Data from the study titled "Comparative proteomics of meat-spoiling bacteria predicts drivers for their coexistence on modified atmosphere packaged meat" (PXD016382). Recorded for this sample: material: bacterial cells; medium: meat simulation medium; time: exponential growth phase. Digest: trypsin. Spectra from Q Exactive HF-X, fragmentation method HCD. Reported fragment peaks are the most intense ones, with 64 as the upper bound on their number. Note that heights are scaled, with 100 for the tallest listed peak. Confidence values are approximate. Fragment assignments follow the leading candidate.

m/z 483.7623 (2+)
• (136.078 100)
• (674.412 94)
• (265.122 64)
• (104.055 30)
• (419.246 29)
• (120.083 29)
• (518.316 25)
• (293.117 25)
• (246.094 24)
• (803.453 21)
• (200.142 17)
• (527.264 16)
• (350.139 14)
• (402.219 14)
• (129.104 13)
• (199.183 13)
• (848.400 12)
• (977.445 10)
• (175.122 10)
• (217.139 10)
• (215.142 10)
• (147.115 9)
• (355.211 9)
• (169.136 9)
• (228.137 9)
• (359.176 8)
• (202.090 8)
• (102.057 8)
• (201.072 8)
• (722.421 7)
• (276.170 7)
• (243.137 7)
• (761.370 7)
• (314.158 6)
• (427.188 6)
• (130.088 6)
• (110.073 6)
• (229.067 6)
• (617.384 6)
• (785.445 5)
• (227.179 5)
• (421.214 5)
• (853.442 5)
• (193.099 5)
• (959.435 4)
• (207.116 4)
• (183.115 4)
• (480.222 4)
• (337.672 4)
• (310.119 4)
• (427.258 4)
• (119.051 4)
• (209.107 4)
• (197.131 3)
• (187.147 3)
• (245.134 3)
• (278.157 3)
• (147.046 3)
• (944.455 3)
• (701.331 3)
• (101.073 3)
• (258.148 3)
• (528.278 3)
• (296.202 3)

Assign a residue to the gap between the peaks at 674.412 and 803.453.
The spacing of 129.041 matches glutamate (E), whose residue mass is 129.043.

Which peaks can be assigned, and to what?
175.12 y1+, 419.25 y3+, 518.32 y4+, 617.38 y5+, 674.41 y6+, 803.45 y7+, 293.12 b2+, 350.14 b3+, 402.22 y3-NH3+, 785.45 y7-H2O+, 265.12 a2+, 169.14 int VP-CO, 197.13 int VP, 245.13 int PF, 296.20 int VVP, 102.06 imm(E), 120.08 imm(F), 136.08 imm(Y)

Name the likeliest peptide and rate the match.
YEGVVPFR
P(correct): 99%
Probable co-eluting peptide: MNIIESSFGDHAK, charge 3, m/z 483.57; its peaks: 147.12 y1+, 246.09 b2+, 355.21 y3+, 527.26 y5+, 761.37 y7+, 848.40 y8+, 977.45 y9+